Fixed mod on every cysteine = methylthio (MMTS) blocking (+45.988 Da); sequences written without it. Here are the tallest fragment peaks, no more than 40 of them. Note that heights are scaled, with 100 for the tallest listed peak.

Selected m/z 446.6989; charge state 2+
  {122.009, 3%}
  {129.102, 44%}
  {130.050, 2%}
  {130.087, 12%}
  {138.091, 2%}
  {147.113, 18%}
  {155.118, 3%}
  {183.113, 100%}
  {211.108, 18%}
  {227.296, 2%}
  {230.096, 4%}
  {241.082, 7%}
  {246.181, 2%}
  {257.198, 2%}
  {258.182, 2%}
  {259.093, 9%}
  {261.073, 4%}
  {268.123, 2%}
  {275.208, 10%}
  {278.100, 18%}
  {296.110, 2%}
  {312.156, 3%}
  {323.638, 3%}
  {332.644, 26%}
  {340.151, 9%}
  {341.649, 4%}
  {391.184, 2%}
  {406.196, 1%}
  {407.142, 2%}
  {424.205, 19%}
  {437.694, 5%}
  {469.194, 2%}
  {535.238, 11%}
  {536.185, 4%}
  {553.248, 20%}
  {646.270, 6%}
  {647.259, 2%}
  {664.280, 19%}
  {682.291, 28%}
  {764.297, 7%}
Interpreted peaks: y1 +K 147.113, y2 +K 275.208, y3 +C 424.205, y4 +E 553.248, y5 +E 682.291, y5²⁺ 341.649, y6²⁺ +V 391.184, b2 +(pyro)-EV 211.108, b3 +E 340.151, b4 +E 469.194, y1-H2O 129.102, y1-NH3 130.087, y2-H2O 257.198, y2-NH3 258.182, y3-H2O 406.196, y4-H2O 535.238, y4-H2O²⁺ 268.123, y5-H2O 664.280, y5-H2O²⁺ 332.644, a2 183.113, a3 312.156, prec-H2O²⁺ 437.694, internal EE-H2O 241.082, internal EE 259.093, internal CK 278.100, internal ECK 407.142, internal EECK 536.185
Likeliest peptide: (pyro)-EVEECKK
Posterior probability: 0.90
Alternative assignments: none
Molecular formula: C36H61N9O13S2
Calculated mass: 891.3830 Da
Error: +0.2 ppm
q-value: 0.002

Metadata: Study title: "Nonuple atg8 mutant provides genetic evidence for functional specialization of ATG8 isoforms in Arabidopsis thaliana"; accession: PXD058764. Sample: Arabidopsis thaliana. The protease used was trypsin. The instrument was Orbitrap Exploris 480, and the fragmentation method was HCD.